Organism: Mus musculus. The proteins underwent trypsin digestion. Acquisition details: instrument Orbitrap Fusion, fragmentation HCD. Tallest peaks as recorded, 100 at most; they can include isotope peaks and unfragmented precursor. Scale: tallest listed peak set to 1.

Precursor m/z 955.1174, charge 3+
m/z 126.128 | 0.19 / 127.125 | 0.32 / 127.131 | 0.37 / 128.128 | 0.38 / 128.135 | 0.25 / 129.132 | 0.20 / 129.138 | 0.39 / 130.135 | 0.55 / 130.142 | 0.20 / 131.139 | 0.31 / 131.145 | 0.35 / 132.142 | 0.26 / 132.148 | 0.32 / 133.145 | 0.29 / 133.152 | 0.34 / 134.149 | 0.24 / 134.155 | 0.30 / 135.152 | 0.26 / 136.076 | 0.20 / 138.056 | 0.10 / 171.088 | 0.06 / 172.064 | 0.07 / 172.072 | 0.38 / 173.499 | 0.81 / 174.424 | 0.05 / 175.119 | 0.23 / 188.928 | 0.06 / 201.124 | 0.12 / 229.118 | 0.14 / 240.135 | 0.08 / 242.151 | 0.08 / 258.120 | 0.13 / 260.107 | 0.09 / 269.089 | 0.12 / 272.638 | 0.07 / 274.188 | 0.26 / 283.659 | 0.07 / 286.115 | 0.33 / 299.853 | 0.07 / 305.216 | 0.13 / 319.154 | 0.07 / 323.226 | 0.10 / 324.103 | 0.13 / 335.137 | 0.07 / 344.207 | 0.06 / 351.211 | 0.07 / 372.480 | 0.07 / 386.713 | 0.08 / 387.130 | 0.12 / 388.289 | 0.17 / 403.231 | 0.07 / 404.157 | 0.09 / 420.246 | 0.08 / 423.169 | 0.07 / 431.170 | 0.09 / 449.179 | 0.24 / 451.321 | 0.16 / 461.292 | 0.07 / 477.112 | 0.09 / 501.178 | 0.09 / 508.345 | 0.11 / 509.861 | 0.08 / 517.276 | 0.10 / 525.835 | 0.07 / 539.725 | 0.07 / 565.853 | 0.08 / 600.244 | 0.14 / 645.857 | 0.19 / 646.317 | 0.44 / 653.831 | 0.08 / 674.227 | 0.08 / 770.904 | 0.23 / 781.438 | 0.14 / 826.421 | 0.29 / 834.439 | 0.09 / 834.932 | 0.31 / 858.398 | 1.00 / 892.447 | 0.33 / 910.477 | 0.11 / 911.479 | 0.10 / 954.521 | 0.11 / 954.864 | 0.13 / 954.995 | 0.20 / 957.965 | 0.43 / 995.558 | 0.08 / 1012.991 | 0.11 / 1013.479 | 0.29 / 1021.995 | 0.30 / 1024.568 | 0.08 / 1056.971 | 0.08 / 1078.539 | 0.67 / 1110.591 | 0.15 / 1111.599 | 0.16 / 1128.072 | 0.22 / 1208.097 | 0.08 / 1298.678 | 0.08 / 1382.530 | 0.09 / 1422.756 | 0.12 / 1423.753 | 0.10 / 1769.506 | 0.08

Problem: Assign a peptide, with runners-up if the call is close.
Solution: NGNYC[+57.0215]VLQMDQSYK[+304.2071]PDENEVR
Probability correct: 0.99

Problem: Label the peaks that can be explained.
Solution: tag reporter 126.128 | tag reporter 127.125 | tag reporter 127.131 | tag reporter 128.128 | tag reporter 128.135 | tag reporter 129.132 | tag reporter 129.138 | tag reporter 130.135 | tag reporter 130.142 | tag reporter 131.139 | tag reporter 131.145 | tag reporter 132.142 | tag reporter 132.148 | tag reporter 133.145 | tag reporter 133.152 | tag reporter 134.149 | tag reporter 134.155 | tag reporter 135.152 | Y immonium 136.076 | b2 172.072 | y1 175.119 | int. EV-CO 201.124 | int. EV 229.118 | int. LQ 242.151 | a3 258.120 | int. C[+57.0215]V 260.107 | b3-NH3 269.089 | y2 274.188 | b3 286.115 | cleaved tag 305.216 | int. YC[+57.0215] 324.103 | int. GNY 335.137 | y3 403.231 | int. YC[+57.0215]V 423.169 | b4-H2O 431.170 | b4 449.179 | y4 517.276 | y8++ 645.857 | y5 646.317 | y10++ 770.904 | y11-NH3++ 826.421 | y11++ 834.932 | y7 858.398 | y12++ 892.447 | y13++ 957.965 | y14-H2O++ 1012.991 | y14-NH3++ 1013.479 | y14++ 1021.995 | y15++ 1078.539 | y16++ 1128.072 | y17++ 1208.097

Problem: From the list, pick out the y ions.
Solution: y1, y2, y3, y4, y5, y7, y8, y10, y11, y12, y13, y14, y15, y16 and y17.